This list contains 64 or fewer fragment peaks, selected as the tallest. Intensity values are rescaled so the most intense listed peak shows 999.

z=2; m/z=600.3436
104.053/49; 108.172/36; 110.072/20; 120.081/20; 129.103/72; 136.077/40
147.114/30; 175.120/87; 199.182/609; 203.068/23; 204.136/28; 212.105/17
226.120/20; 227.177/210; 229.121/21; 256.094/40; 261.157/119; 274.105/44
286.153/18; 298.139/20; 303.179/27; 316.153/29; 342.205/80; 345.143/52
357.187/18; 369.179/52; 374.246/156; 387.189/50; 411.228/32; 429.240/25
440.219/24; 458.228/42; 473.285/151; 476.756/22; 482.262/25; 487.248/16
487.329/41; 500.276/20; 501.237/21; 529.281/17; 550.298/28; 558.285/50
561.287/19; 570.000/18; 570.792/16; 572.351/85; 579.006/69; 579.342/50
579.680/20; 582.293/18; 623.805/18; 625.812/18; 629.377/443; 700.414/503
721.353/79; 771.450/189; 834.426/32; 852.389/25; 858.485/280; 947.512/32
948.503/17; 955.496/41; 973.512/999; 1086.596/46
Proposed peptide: LIDSAAGVVAQR [99%]
Modifications: none
Formula: C51H90N16O17
Precursor mass error: +4.7 ppm
Backbone bonds with an ion: 10 of 11
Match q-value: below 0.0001
Protein's organism: Acididesulfobacillus acetoxydans
Measured neutral mass: 1198.673 Da
Residues the ladder does not order: V9-A10
Identified fragments:
175.12 y1
199.18 a2
203.07 internal-DS
227.18 b2
229.12 internal-ID
256.09 internal-DSA-H2O
274.11 internal-DSA
286.15 y2-NH3
298.14 internal-IDS-H2O
303.18 y2
316.15 internal-IDS
342.21 b3
345.14 internal-DSAA
357.19 y3-NH3
387.19 internal-IDSA
411.23 b4-H2O
429.24 b4
473.29 y4
482.26 b5-H2O
500.28 b5
572.35 y5
629.38 y6
700.41 y7
771.45 y8
858.49 y9
955.50 y10-H2O
973.51 y10
1086.60 y11
Probably co-isolated: RQAMAYMLDEDTVKK, charge 3, m/z 600.30; its peaks: y1 147.11, b4 487.25, b5 558.29, b6 721.35, y7 834.43, b7 852.39, y8 947.51

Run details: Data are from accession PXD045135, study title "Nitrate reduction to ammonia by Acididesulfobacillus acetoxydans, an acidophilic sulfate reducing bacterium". The biological source of the sample is Acididesulfobacillus acetoxydans. The sample: strain: DSM 29876; material: cells; medium: anoxic basal medium with glycerol and yeast extract; time: mid-exponential phase; treatment: sulfate as electron acceptor (20 mM sulfate). Digestion of the proteins employed trypsin. MS2 spectra: HCD, acquired on Orbitrap Exploris 480.